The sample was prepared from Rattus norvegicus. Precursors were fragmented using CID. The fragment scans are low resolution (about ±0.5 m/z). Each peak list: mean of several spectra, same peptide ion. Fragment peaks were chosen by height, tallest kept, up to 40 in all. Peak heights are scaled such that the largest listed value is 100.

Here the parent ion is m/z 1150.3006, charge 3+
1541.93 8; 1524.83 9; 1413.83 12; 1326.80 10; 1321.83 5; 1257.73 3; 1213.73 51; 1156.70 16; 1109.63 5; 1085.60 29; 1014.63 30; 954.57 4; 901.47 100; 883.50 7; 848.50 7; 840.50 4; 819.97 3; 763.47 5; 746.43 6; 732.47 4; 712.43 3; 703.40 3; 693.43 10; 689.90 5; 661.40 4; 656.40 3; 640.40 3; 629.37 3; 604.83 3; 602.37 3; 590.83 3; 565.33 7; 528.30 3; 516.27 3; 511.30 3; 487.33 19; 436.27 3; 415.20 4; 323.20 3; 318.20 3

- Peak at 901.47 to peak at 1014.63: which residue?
  Delta = 113.16; match: leucine or isoleucine (L/I) (residue mass 113.08).

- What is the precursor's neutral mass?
  (m/z − 1.00728) × 3 = 3447.880 Da.

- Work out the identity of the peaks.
  487.33 y4
602.37 y5
703.40 y6
901.47 y8
1014.63 y9
1085.60 y10
1156.70 y11
1213.73 y12
1326.80 y13
1413.83 y14
1541.93 y15
318.20 b3
415.20 b4
640.40 b6
604.83 b11 2+
763.47 b14 2+
819.97 b15 2+
848.50 b16 2+
954.57 b18 2+
883.50 y8-H2O
1524.83 y15-NH3
1109.63 b21-H2O 2+

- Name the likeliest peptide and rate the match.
    GIFPPQLEKPTM[Oxidation]AVIGLVQSLGAAIPTTDLQAR	near certain

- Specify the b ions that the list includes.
  b3, b4, b6, b11, b14, b15, b16 and b18.

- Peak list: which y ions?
  y4, y5, y6, y8, y9, y10, y11, y12, y13, y14 and y15.

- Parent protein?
  Flavin-containing monooxygenase 3 (Fmo3, Q9EQ76), residues 355 to 387.

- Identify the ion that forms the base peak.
  m/z 901.47 corresponds to y8, i.e. the last 8 residues (PTTDLQAR), charge 1+.